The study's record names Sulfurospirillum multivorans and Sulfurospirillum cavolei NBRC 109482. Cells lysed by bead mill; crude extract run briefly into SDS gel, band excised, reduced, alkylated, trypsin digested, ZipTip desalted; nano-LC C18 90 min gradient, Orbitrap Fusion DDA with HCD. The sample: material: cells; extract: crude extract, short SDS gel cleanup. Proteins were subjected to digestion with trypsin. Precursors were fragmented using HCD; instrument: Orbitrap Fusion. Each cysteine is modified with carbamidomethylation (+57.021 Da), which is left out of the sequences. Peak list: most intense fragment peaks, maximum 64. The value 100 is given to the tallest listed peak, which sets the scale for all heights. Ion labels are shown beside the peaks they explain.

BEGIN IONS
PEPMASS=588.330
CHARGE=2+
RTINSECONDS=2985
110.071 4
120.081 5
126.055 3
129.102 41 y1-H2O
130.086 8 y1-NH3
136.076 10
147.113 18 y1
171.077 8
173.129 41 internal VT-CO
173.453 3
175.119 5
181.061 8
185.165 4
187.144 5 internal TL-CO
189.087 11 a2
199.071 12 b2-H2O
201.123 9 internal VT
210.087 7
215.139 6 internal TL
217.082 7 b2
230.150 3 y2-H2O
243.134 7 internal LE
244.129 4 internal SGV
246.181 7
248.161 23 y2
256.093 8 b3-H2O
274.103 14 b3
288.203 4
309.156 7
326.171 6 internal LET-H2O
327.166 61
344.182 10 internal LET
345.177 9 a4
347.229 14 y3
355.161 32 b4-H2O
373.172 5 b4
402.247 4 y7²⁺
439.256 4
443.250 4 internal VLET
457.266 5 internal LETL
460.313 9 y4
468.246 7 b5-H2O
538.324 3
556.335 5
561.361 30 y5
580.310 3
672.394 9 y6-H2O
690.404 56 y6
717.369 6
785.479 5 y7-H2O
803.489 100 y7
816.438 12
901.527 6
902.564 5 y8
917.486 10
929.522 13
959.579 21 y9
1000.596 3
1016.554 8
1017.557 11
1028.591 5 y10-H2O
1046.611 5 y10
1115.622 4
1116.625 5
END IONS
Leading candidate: ESGVLETLVTK, probability 99%
Mods: none; Formula: C51H90N12O19; Matched intensity: 71%; Backbone bonds with an ion: 10 of 10